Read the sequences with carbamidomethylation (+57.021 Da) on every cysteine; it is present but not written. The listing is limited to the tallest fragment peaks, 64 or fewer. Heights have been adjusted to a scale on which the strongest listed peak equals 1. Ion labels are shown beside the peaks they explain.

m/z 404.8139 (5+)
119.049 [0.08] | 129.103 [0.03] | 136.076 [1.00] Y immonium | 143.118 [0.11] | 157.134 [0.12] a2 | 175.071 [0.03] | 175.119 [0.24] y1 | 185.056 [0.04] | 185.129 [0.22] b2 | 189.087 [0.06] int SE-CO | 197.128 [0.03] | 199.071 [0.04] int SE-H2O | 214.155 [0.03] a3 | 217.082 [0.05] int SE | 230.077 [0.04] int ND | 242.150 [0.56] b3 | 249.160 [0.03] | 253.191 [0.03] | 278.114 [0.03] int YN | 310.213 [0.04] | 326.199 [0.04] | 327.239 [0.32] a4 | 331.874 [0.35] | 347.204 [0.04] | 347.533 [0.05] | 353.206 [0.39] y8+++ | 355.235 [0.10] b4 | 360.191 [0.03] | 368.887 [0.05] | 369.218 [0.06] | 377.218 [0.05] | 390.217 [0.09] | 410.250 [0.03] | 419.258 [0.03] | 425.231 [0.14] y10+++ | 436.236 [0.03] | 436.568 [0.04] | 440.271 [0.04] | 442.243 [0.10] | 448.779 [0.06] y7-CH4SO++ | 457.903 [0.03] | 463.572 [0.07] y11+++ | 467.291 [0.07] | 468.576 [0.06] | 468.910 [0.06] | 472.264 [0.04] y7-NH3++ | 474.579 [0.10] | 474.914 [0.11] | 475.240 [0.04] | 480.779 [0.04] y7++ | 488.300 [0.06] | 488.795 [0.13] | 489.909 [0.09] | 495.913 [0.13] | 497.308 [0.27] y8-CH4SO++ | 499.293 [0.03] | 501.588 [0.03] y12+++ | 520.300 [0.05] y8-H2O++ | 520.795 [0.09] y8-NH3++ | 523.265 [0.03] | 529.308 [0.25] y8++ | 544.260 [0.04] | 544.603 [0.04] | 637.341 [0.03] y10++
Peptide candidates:
#1 IAGLYNDSEPPRKTM[+15.9949]RR (confident)
Modifications: oxidation on M15 | Chemical formula: C85H142N28O27S | Monoisotopic mass: 2019.0320 Da | Mass error: +0.6 ppm | Explained intensity: 64% | Backbone bonds with an ion: 9 of 16 | Protein: SAGA-associated factor 29 (SGF29, Q96ES7) | Species: Homo sapiens | Observed mass: 2019.033 Da | Residues the ladder does not order: I1-A2, S8-E9, P11-R16

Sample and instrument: Organism of origin: Homo sapiens. Enzyme used for proteolysis: trypsin. MS2 fragmentation method: HCD.